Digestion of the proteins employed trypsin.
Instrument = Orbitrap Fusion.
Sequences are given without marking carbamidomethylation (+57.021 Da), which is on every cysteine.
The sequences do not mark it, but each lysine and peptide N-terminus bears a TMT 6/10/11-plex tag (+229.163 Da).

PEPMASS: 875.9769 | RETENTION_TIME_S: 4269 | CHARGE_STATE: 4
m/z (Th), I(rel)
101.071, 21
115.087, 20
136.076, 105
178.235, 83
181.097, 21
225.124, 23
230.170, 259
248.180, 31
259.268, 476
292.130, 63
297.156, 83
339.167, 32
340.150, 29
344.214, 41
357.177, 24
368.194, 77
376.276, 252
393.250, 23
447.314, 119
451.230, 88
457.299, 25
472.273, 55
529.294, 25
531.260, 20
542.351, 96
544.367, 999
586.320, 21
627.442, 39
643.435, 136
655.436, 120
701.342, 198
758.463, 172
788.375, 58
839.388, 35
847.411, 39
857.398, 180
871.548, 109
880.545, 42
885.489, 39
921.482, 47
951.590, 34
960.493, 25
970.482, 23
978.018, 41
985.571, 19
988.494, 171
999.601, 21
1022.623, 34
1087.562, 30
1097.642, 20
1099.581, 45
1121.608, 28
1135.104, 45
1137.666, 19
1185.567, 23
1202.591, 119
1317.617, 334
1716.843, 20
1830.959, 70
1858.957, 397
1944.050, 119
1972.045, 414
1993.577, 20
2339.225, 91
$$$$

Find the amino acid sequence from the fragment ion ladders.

Precursor record: m/z 875.9769 | charge 4+ | neutral mass 3499.878 Da.

y series from the C-terminal end, starting value H2O + H+ (19.018):
y1 376.276: +357.258 = K(+229.16)
y2 447.314: +71.038 = A
y3 544.367: +97.053 = P
y4 643.435: +99.068 = V
y5 758.463: +115.028 = D
y6 871.548: +113.085 = L/I
y7 999.601: +128.053 = Q
Going from the last y ion to the whole peptide (MH+): 2501.28 = residues not identified by this step

b ladder from the N-terminus, baseline proton = 1.007:
b1 344.214: +343.207 = N with the terminal +229.16
b2 472.273: +128.059 = Q
b3 529.294: +57.021 = G
b4 586.320: +57.026 = G
b5 701.342: +115.022 = D
b6 788.375: +87.033 = S
b8 988.494: +200.119 = possibly L/I + S, or T + V
b9 1087.562: +99.068 = V
b10 1202.591: +115.029 = D
b11 1317.617: +115.026 = D
b(n) 1858.957: +541.340 = residues not identified by this step
b(n) 1972.045: +113.088 = L/I
b(n) 2339.225: +367.180 = residues not identified by this step

From b 2339.225, y 999.601 and the neutral mass: 163.07 = Y

That gives NQGGDS[gap 200.119]VDD[gap 541.340]L[gap 367.180]YQLDVPAK; these steps do not settle the rest. Read L as L or I.

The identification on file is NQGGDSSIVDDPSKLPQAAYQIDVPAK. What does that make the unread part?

The gap of 200.119 is SI, calculated 200.116.
The gap of 541.340 is PSK[TMT6plex], calculated 541.343.
The gap of 367.180 is PQAA, calculated 367.186.
Peptide mass: 3499.877 Da (calculated).

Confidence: 0.99
Peaks accounted for:
* 101.071 = Imm-Q
* 136.076 = Imm-Y
* 230.170 = whole tag
* 292.130 = YQ internal
* 297.156 = PQA internal
* 344.214 = b1
* 357.177 = QID internal
* 368.194 = PQAA internal
* 376.276 = y1
* 447.314 = y2
* 472.273 = b2
* 529.294 = b3
* 531.260 = PQAAY internal
* 542.351 = PSK internal
* 544.367 = y3
* 586.320 = b4
* 643.435 = y4
* 655.436 = PSKL internal
* 701.342 = b5
* 758.463 = y5
* 788.375 = b6
* 857.398 = b7-H2O
* 871.548 = y6
* 880.545 = PSKLPQ internal
* 960.493 = a8
* 970.482 = b8-H2O
* 978.018 = b15-NH3²⁺
* 988.494 = b8
* 999.601 = y7
* 1087.562 = b9
* 1185.567 = b10-NH3
* 1202.591 = b10
* 1317.617 = b11
* 1830.959 = a14
* 1858.957 = b14
* 1944.050 = a15
* 1972.045 = b15
* 2339.225 = b19